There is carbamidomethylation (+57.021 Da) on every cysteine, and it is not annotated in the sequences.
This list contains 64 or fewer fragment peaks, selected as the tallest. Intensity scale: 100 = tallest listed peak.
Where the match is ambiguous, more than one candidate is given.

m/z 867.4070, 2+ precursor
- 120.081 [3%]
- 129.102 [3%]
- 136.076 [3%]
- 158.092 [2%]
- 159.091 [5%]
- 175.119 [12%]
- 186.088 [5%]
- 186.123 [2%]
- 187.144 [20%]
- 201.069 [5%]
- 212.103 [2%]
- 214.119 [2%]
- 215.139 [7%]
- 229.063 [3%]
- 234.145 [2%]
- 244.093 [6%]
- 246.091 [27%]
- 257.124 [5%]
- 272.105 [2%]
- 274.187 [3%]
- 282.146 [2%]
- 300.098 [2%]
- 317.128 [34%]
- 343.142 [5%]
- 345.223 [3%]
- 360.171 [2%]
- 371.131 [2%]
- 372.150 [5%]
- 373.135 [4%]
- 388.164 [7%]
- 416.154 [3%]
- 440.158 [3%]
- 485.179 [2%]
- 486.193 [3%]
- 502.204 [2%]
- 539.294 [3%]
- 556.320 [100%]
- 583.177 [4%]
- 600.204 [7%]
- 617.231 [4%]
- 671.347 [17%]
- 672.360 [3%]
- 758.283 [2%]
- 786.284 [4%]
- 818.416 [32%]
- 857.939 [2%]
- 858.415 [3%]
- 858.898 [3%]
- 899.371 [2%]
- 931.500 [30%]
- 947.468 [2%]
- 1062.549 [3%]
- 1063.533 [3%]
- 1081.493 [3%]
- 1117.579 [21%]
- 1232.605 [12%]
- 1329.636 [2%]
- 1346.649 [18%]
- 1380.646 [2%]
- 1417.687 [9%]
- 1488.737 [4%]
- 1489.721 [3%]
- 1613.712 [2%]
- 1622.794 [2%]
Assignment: MNAANDWLFDPNAVR, 99%
Calculated monoisotopic mass: 1732.7991 Da; Share of listed intensity explained: 78%; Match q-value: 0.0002; Protein's organism: Psylliodes chrysocephalus; Neutral mass: 1732.799 Da; Residues whose order the peaks leave open: M1-N2, P11-N12
Interpreted peaks: y5 (556.320), b3 (317.128), y7 (818.416), y8 (931.500), b2 (246.091), y9 (1117.579), y11 (1346.649), y6 (671.347), y10 (1232.605), y1 (175.119), y12 (1417.687), b4 (388.164), b6-NH3 (600.204), int(NAA) (257.124), int(AAND) (372.150), W immonium (159.091), int(NA) (186.088), b7-NH3 (786.284), b6 (617.231), F immonium (120.081), b2-NH3 (229.063), y5-NH3 (539.294), y2 (274.187), y3 (345.223), int(NDW) (416.154), p-NH3++ (858.898), b8-NH3 (899.371), a4 (360.171), y1-NH3 (158.092), b5 (502.204), int(PN) (212.103), b3-NH3 (300.098), b5-NH3 (485.179)

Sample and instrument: Species of origin: Psylliodes chrysocephalus. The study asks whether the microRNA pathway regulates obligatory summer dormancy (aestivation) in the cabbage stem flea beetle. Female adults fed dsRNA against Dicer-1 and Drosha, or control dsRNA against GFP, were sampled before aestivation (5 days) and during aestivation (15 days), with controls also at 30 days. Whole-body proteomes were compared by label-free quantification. Sample conditions: material: whole body, adult females (pool of 4). The enzyme used for digestion was trypsin. Fragment spectra were generated by HCD and measured on Q Exactive.